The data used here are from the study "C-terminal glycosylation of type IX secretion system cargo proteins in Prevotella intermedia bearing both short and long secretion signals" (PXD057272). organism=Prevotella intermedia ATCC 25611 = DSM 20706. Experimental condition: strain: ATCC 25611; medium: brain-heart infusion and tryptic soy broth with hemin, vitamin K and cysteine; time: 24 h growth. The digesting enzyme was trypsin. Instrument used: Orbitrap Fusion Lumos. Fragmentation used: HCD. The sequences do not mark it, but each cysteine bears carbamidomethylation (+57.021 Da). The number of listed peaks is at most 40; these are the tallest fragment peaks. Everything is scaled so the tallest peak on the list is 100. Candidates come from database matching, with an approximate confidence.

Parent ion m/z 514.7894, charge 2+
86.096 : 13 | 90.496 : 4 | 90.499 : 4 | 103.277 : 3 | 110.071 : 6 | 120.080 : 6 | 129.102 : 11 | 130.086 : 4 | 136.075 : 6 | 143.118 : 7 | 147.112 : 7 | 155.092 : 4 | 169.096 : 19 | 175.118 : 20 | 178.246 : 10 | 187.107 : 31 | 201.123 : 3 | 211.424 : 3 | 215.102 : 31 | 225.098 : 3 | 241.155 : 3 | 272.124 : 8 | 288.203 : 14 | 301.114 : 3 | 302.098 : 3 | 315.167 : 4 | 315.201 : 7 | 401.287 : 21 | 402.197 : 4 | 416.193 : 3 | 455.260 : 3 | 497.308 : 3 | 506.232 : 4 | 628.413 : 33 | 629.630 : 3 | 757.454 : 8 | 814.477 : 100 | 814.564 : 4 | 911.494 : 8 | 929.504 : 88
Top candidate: VDGENLLIR
Match confidence: very high, 99%
Modifications: none; Calculated monoisotopic mass: 1027.5662 Da; Precursor error: -1.9 ppm; Precursor neutral mass: 1027.564 Da; Order not shown by the fragments: N5-L6
Peaks accounted for:
86.096,immonium L/I
175.118,y1
187.107,a2
215.102,b2
272.124,b3
288.203,y2
301.114,int. GEN
302.098,int. DGE
401.287,y3
628.413,y5
757.454,y6
814.477,y7
911.494,y8-H2O
929.504,y8